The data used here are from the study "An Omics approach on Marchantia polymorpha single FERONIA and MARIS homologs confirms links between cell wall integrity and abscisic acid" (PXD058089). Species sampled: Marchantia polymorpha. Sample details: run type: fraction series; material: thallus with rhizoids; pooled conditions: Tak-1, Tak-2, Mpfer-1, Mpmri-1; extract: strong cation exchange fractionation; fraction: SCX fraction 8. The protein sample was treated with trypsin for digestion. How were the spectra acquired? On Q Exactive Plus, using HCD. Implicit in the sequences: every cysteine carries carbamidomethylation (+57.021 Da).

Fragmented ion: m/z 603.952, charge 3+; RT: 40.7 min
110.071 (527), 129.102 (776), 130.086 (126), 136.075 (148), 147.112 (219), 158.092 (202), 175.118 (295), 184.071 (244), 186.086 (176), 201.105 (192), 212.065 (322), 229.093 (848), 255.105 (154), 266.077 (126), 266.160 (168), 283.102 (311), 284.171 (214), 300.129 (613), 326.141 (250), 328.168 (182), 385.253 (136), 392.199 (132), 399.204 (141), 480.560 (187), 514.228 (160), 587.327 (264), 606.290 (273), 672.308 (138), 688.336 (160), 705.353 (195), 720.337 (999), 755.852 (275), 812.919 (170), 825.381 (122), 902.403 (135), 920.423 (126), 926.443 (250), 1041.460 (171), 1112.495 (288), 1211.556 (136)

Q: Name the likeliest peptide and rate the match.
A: NNAAPMVADTHFQEHK - high

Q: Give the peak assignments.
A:
110.071  imm. H
129.102  y1-18
130.086  y1-17
147.112  y1
158.092  internal-NA-28
186.086  internal-NA
212.065  b2-17
229.093  b2
266.160  y2-18
283.102  b3-17
284.171  y2
300.129  b3
328.168  internal-PMV
399.204  internal-APMV
514.228  internal-PMVAD
606.290  y10^2+
688.336  y5
720.337  y12^2+
755.852  y13^2+
926.443  y7

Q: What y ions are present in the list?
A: y1, y2, y5, y7, y10, y12 and y13.

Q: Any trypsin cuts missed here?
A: None.

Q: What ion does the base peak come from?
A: m/z 720.337 is due to y12^2+, that is, the last 12 residues (PMVADTHFQEHK), charge 2+.

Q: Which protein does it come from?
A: Uncharacterized protein (AXG93_3506s1280, A0A176VKJ7), residues 153 to 168; it is shared, with other genes numbering 1.